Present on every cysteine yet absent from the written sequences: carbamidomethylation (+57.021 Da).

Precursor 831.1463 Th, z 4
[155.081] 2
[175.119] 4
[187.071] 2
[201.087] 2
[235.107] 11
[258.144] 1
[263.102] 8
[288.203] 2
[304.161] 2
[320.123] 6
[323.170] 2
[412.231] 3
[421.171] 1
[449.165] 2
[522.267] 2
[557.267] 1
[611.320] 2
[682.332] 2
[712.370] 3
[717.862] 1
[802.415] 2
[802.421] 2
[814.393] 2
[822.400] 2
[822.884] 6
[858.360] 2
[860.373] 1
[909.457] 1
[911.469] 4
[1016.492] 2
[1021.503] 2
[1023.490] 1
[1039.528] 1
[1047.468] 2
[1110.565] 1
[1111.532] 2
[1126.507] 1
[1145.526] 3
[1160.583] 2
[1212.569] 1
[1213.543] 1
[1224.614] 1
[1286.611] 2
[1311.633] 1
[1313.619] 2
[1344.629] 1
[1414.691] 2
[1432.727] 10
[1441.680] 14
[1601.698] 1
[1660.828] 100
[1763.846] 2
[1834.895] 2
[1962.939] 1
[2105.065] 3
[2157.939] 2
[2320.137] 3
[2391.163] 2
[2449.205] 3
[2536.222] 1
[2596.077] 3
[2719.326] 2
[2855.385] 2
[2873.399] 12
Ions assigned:
- y3 +HQK, 412.231
- y5 +AQ, 611.320
- y6 +T, 712.370
- y8 +AQ, 911.469
- y9 +Q, 1039.528
- y10 +A, 1110.565
- y13 +PPQ, 1432.727
- y19, 2105.065
- y22 +GSA, 2320.137
- y22++, 1160.583
- y23 +A, 2391.163
- y24++ +G, 1224.614
- y26++ +SS, 1311.633
- y27 +P, 2719.326
- y29 +PG, 2873.399
- b2 +DF, 263.102
- b3 +G, 320.123
- b4 +E, 449.165
- y2-NH3, 258.144
- y9-H2O, 1021.503
- y29-H2O, 2855.385
- a2, 235.107
- a4, 421.171
- int. QPP, 323.170
- int. PPQAQ, 522.267
Possible identities:
1. DFGEPGPSSGAGSAYGRPAQPPQAQAQTAQHQK, probability 99%
Precursor error: +0.1 ppm
Intensity explained: 32%
From protein: Protein c-Fos (Fosl1, G3I2G1)
Position in protein: 4-36
Order not fixed by the main ion series: D1-F2, P5-G6, G12-A14, Y15-Q20, P21-Q23, A26-Q27, A29-Q30, H31-K33

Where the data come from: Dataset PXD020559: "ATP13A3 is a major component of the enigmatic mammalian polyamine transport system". Sampled organism(s): Cricetulus griseus. Proteolytic enzyme: trypsin. These spectra were measured on Q Exactive HF. Note that fragments of known charge are reported as if singly charged.